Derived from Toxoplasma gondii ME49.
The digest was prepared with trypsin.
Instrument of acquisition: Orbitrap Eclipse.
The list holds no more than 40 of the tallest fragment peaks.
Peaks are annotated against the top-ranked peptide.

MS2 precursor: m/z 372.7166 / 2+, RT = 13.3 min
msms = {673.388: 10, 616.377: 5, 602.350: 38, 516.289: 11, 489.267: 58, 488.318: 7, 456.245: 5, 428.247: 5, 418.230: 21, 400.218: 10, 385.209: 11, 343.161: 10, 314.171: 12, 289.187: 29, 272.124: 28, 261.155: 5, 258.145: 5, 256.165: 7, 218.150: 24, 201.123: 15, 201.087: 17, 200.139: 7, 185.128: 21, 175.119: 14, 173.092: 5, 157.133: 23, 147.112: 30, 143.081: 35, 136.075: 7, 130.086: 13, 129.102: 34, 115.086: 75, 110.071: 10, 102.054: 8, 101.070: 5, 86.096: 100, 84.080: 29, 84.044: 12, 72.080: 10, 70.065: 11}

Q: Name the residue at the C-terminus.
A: Lysine, written K.

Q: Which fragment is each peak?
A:
147.112 → y1
218.150 → y2
289.187 → y3
418.230 → y4
489.267 → y5
602.350 → y6
673.388 → y7
143.081 → b2
256.165 → b3
456.245 → b5
129.102 → y1-H2O
130.086 → y1-NH3
200.139 → y2-H2O
201.123 → y2-NH3
400.218 → y4-H2O
115.086 → a2
428.247 → a5
157.133 → internal-AL-CO
173.092 → internal-AE-CO
185.128 → internal-AL
201.087 → internal-AE
272.124 → internal-AEA
314.171 → internal-LAE
343.161 → internal-AEAA
385.209 → internal-ALAE
84.044 → immonium E-H2O
84.080 → immonium K-NH3
86.096 → immonium L/I
102.054 → immonium E

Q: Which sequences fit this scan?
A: AALAEAAK - firm

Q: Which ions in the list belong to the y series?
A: y1, y2, y3, y4, y5, y6 and y7.

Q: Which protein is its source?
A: Eukaryotic translation initiation factor 3 subunit E (TGME49_273520, A0A125YQR2), residues 236 to 243.

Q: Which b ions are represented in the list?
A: b2, b3 and b5.

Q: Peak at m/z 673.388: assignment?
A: mz=673.388; ion=y7; description=the last 7 residues (ALAEAAK), charge 1+